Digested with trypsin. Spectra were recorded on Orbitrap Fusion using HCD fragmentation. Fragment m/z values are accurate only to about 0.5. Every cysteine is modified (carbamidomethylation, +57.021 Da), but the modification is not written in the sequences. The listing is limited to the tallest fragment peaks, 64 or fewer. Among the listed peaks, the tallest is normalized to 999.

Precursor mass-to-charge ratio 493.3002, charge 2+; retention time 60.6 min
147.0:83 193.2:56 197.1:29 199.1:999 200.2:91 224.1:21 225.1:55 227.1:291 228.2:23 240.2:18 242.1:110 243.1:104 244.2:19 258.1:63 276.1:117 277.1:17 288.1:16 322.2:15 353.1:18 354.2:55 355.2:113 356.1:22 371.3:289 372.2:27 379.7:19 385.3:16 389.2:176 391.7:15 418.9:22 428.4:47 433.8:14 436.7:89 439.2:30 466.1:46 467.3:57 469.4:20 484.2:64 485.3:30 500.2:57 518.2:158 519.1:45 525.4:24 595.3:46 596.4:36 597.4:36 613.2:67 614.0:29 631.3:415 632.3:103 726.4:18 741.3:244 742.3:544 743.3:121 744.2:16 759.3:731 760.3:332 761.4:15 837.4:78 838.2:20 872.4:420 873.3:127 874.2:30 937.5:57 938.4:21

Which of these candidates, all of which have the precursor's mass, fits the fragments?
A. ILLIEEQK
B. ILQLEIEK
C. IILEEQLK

B, i.e. ILQLEIEK.

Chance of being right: 99%
Fragment annotation: [(147.0, "y1"), (199.1, "a2"), (227.1, "b2"), (258.1, "y2-18"), (276.1, "y2"), (355.2, "b3"), (356.1, "b3 iso1"), (371.3, "y6-18^2 or y3-18"), (389.2, "y3"), (436.7, "y7^2"), (484.2, "precursor-18^2"), (500.2, "y4-18"), (518.2, "y4"), (519.1, "y4 iso1"), (597.4, "b5"), (631.3, "y5"), (632.3, "y5 iso1"), (741.3, "y6-18"), (742.3, "y6-17"), (743.3, "y6-17 iso1"), (759.3, "y6"), (760.3, "y6 iso1"), (872.4, "y7"), (873.3, "y7 iso1")]